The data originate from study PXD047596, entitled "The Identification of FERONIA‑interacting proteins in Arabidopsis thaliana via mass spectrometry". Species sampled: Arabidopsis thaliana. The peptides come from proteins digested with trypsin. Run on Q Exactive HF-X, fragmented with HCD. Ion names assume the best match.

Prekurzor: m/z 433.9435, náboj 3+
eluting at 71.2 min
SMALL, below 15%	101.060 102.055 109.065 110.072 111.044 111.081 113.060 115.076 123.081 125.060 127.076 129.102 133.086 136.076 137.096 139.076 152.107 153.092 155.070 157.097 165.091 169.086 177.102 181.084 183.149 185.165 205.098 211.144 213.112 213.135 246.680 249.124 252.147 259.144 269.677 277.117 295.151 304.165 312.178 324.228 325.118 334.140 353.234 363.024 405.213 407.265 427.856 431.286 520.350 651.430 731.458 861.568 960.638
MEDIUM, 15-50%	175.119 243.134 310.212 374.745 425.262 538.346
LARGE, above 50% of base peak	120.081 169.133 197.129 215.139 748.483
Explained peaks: y1 at 175.119, y2 at 312.178, y3 at 425.262, y3^2 at 213.135, y4 at 538.346, y4^2 at 269.677, y5 at 651.430, y6 at 748.483, y6^2 at 374.745, y7 at 861.568, y7^2 at 431.286, y8 at 960.638, y9^3 at 353.234, b2 at 243.134, y2-17 at 295.151, y6-17 at 731.458, a2 at 215.139, PVI internal at 310.212, IPI internal at 324.228, PVIP internal at 407.265, PVIPI internal at 520.350, E immonium at 102.055, H immonium at 110.072
Proposed sequence: LEPVIPILLHR, 99%
PTMs: none | Calculated mass: 1298.8074 Da | Intensity explained: 46% | Measured neutral mass: 1298.809 Da | Order not shown by the fragments: L1-E2